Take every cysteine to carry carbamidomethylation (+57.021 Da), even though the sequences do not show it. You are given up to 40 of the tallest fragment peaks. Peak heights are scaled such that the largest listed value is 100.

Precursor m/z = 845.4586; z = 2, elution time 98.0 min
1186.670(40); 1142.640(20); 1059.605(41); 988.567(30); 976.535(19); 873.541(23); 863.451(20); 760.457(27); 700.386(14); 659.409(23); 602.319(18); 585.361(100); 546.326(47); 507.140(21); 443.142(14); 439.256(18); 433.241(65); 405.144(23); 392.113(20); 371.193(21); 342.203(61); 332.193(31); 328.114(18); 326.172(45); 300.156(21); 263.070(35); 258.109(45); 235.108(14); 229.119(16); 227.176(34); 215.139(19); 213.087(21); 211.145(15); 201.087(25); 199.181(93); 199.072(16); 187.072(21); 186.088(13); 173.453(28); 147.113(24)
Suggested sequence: LIDAAM[Oxidation]ADLTIITGQK (99%)
Modifications: oxidation on M6 | Calculated mass: 1688.9019 Da | Cleavages seen: 11 of 15 | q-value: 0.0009 | Source protein: Large ribosomal subunit protein uL5 (rplE, Q8RIG8) | Protein positions: 53-68 | Neutral mass: 1688.903 Da
Fragment ions:
y1 147.113
int(GQ) 186.088
int(DA) 187.072
a2 199.181
int(LT) 215.139
b2 227.176
int(ID) 229.119
int(DAA) 258.109
int(IDA) 300.156
y3 332.193
b3 342.203
int(IDAA) 371.193
int(DAAM[Oxidation]) 405.144
y4 433.241
y5 546.326
y6 659.409
y7 760.457
y8 873.541
y9 988.567
y10 1059.605
y11-CH4SO 1142.640

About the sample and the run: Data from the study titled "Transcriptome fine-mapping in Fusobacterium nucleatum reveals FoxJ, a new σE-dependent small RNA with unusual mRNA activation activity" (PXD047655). Organism: Fusobacterium nucleatum subsp. nucleatum ATCC 23726. Peptides were generated by digestion with trypsin. Acquisition: HCD on Orbitrap Fusion.